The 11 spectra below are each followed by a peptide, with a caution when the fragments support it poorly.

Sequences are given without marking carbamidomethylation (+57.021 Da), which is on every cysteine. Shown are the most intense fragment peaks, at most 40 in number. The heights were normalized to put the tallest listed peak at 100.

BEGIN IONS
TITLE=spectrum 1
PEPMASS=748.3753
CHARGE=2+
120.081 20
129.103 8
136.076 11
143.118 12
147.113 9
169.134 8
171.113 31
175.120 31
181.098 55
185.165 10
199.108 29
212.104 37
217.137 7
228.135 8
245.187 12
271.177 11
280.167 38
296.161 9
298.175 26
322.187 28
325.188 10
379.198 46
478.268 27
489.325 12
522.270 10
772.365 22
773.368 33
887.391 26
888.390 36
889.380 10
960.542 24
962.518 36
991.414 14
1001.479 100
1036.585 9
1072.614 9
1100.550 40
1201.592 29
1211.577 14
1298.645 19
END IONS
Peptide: [+27.9949]-GIPTVIDSYAEFR
Estimated confidence: 0.80
Runners-up: none
Fragment annotation:
120.081,immonium F
136.076,immonium Y
171.113,a2
175.120,y1
181.098,b2-H2O
199.108,b2
280.167,int(PTV-H2O)
296.161,b3
298.175,int(PTV)
322.187,y2
379.198,b4-H2O
478.268,b5-H2O
522.270,y4
772.365,y6
887.391,y7

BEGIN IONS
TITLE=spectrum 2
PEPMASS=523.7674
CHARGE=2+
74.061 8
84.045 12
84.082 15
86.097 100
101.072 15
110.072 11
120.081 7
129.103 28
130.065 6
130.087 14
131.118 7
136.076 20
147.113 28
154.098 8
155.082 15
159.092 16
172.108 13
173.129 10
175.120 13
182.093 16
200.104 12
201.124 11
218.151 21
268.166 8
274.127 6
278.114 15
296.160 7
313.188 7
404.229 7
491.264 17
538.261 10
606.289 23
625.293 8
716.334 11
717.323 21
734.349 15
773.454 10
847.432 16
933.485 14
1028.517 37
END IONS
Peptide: QAIQN[+0.9840]SWAK
Estimated confidence: 0.99
Runners-up: none
Fragment annotation:
84.045,immonium Q-NH3
84.082,immonium K-NH3
86.097,immonium L/I
101.072,a1
129.103,y1-H2O
130.087,y1-NH3
147.113,y1
159.092,immonium W
172.108,a2
182.093,b2-H2O
200.104,b2
201.124,y2-NH3
218.151,y2
296.160,b3-NH3
313.188,b3
404.229,y3
491.264,y4
538.261,b5-H2O
606.289,y5
625.293,b6-H2O
716.334,y6-H2O
717.323,y6-NH3
734.349,y6
847.432,y7

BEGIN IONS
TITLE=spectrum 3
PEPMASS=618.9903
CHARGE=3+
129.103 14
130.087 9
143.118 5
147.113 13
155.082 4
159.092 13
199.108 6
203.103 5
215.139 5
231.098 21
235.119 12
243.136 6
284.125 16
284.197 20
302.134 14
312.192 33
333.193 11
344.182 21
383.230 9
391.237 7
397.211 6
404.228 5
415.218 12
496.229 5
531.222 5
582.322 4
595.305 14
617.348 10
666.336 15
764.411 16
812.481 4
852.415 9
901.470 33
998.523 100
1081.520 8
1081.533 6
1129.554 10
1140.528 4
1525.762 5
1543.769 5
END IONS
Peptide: [+27.9949]-LGLATELMPHFNVAWK
Estimated confidence: 0.90
Runners-up: none
Fragment annotation:
129.103,y1-H2O
130.087,y1-NH3
147.113,y1
159.092,immonium W
199.108,b2
203.103,int(TE-CO)
215.139,int(EL-CO)
231.098,int(TE)
235.119,int(PH)
243.136,int(EL)
284.125,int(ATE-H2O)
284.197,a3
302.134,int(ATE)
312.192,b3
333.193,y2
344.182,int(TEL)
383.230,b4
404.228,y3
415.218,int(LATE)
496.229,int(PHFN)
595.305,b6-H2O
617.348,y5
666.336,int(PHFNVA)
764.411,y6
901.470,y7
998.523,y8
1129.554,y9
1525.762,y13-H2O
1543.769,y13

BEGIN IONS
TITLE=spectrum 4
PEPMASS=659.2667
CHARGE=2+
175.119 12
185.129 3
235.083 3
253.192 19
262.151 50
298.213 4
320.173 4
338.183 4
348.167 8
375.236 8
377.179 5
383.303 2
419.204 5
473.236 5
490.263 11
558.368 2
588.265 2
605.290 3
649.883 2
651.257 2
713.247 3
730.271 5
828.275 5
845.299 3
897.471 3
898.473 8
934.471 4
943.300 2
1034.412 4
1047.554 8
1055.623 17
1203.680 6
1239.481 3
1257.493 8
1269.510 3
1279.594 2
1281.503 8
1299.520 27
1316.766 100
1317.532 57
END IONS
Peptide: GPEYVEDDSIR plus a calcium ion in place of two protons (+37.947 Da), site not determined
Estimated confidence: 0.40
Runners-up: none
Fragment annotation:
175.119,y1
375.236,y3
473.236,y4-NH3
490.263,y4
588.265,y5-NH3
605.290,y5
713.247,b6
828.275,b7
943.300,b8
1317.532,parent

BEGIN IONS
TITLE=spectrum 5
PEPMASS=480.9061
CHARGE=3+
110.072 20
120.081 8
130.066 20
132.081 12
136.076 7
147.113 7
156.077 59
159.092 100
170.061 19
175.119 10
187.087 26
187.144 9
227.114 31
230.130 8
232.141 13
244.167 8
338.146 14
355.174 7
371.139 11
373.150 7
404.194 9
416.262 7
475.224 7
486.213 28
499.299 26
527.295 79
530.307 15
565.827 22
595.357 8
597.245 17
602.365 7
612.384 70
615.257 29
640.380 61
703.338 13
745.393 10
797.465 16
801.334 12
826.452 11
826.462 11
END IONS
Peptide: LREQIWEMQAH
Estimated confidence: 0.99
Runners-up: none
Fragment annotation:
110.072,immonium H
156.077,y1
159.092,immonium W
227.114,y2
338.146,y3-NH3
355.174,y3
486.213,y4
499.299,a4
527.295,b4
597.245,y5-H2O
612.384,a5
615.257,y5
640.380,b5
801.334,y6
826.462,b6

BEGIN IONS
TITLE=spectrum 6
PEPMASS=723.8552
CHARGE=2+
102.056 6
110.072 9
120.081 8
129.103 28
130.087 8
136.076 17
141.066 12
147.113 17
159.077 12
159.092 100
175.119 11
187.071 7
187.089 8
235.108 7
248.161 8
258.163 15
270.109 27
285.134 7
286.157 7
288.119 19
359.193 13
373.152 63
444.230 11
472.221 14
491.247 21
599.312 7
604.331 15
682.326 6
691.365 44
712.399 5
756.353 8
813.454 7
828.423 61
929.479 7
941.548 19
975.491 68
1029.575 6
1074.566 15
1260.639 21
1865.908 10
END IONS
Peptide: GEWVFHSIGGT[+27.9949]TK
Estimated confidence: 0.85
Runners-up: none
Fragment annotation:
102.056,immonium E
110.072,immonium H
120.081,immonium F
129.103,y1-H2O
130.087,y1-NH3
147.113,y1
159.077,a2
159.092,immonium W
187.071,b2
248.161,y2
258.163,int(WV-CO)
270.109,int(GT[+27.9949]T-H2O)
285.134,int(FH)
286.157,int(WV)
288.119,int(GT[+27.9949]T)
359.193,y3-H2O
373.152,b3
472.221,b4
491.247,y5
604.331,y6
691.365,y7
756.353,b6
828.423,y8
975.491,y9
1074.566,y10
1260.639,y11

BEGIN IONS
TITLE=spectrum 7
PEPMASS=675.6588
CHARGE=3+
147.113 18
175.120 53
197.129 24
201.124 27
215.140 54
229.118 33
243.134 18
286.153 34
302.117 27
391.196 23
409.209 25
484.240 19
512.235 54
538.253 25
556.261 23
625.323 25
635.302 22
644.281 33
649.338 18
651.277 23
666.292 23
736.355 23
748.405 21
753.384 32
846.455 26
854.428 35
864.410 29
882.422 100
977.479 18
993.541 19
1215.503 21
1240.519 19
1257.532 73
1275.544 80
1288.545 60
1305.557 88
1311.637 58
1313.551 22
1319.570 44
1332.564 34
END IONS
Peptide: ELTTEIDNNIEQISS[+27.9949]YK
Estimated confidence: 0.20
Runners-up: ELTTEIDNNIEQIS[+27.9949]SYK, probability 0.20
The doubt is over which residue is modified.
Fragment annotation (best match):
147.113,y1
215.140,a2
243.134,b2
512.235,y4
556.261,b5-H2O
625.323,y5
736.355,y6-NH3
753.384,y6
864.410,y7-H2O
882.422,y7

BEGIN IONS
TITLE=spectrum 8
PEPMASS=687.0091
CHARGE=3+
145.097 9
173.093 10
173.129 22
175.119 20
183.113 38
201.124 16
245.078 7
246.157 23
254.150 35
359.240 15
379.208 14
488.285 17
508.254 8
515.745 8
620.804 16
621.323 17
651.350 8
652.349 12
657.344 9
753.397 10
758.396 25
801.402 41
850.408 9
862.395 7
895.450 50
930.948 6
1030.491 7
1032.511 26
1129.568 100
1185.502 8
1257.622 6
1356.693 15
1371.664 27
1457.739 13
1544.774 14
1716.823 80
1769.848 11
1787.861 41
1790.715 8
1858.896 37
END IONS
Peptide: VTAAN[+0.9840]GSTVQPHHHLEGFR
Estimated confidence: 0.98
Runners-up: none
Fragment annotation:
145.097,int(TA-CO)
173.093,int(TA)
173.129,a2
175.119,y1
183.113,b2-H2O
201.124,b2
254.150,b3-H2O
379.208,y3
508.254,y4
620.804,y10-NH3 2+
758.396,y6
801.402,y14 2+
850.408,y15-NH3 2+
895.450,y7
1032.511,y8
1129.568,y9
1257.622,y10
1356.693,y11
1457.739,y12
1544.774,y13
1716.823,y15
1769.848,y16-H2O
1787.861,y16
1858.896,y17

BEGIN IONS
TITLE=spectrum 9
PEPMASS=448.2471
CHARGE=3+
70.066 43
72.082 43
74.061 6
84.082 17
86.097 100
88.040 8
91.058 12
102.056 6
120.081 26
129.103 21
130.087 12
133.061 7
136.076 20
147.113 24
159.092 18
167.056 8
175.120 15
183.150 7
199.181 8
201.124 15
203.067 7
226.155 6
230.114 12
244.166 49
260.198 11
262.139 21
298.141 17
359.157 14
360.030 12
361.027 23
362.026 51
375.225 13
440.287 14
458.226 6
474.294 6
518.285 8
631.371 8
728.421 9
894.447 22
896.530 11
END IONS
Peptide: TQEVVGPLEELK picked at isotope +1
Estimated confidence: 0.99
Runners-up: none
Fragment annotation:
70.066,immonium P
72.082,immonium V
74.061,y1 2+
84.082,immonium K-NH3
86.097,immonium L/I
102.056,immonium E
129.103,y1-H2O
130.087,y1-NH3
147.113,y1
230.114,b2
260.198,y2
359.157,b3
458.226,b4
518.285,y4
631.371,y5
728.421,y6

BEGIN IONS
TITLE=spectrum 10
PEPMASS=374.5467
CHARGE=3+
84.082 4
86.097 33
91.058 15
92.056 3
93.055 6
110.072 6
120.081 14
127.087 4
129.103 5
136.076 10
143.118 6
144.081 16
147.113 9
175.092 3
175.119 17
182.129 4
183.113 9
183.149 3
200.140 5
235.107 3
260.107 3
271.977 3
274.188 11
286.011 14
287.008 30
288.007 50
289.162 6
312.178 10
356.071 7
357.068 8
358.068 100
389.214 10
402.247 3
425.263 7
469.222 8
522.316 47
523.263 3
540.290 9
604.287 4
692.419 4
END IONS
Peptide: QVAMGIPLHR
Estimated confidence: 0.99
Runners-up: none
Fragment annotation:
86.097,immonium L/I
110.072,immonium H
175.119,y1
200.140,a2
260.107,int(AMG)
312.178,y2
425.263,y3
469.222,b5-H2O
522.316,y4
692.419,y6

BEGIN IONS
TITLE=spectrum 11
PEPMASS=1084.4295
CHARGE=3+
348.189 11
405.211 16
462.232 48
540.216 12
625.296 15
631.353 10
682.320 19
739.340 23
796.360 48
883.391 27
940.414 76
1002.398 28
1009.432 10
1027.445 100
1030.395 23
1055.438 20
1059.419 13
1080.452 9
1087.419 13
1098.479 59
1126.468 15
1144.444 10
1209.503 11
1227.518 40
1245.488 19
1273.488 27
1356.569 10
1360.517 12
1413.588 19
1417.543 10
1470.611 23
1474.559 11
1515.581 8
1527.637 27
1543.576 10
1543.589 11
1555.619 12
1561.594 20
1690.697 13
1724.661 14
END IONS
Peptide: GGSGGSHGGGS[+27.9949]GFGGESGGSYGGGEEASGSGGGYGGGSGK
Estimated confidence: 0.60
Runners-up: GGSGGSHGGGSGFGGES[+27.9949]GGSYGGGEEASGSGGGYGGGSGK, probability 0.05; GGS[+27.9949]GGSHGGGSGFGGESGGSYGGGEEASGSGGGYGGGSGK, probability 0.05; GGSGGS[+27.9949]HGGGSGFGGESGGSYGGGEEASGSGGGYGGGSGK, probability 0.05
The doubt is over which residue is modified.
Fragment annotation (best match):
348.189,y4
405.211,y5
462.232,y6
540.216,b7
625.296,y7
682.320,y8
739.340,y9
796.360,y10
883.391,y11
940.414,y12
1002.398,a13
1009.432,y13-H2O
1027.445,y13
1030.395,b13
1059.419,a14
1087.419,b14
1098.479,y14
1144.444,b15
1209.503,y15-H2O
1227.518,y15
1245.488,a16
1273.488,b16
1356.569,y16
1360.517,b17
1413.588,y17
1417.543,b18
1470.611,y18
1474.559,b19
1515.581,b38-H2O 2+
1527.637,y19
1543.576,b20-H2O
1561.594,b20
1690.697,y20
1724.661,b21

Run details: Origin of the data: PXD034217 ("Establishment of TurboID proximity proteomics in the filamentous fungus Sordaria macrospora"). Source species: Sordaria macrospora. Mycelium ground in liquid nitrogen, lysed, SDS-denatured; biotinylated proteins enriched on Strep-Tactin Sepharose, short SDS-PAGE, in-gel trypsin digest, C18 StageTips; nanoLC C18 50 cm, Q Exactive HF, HCD, label-free quantification (MaxQuant). For digestion, trypsin was used. The instrument in this experiment was Q Exactive HF. Processing: isotope clusters collapsed and converted to charge 1; other peaks left as measured.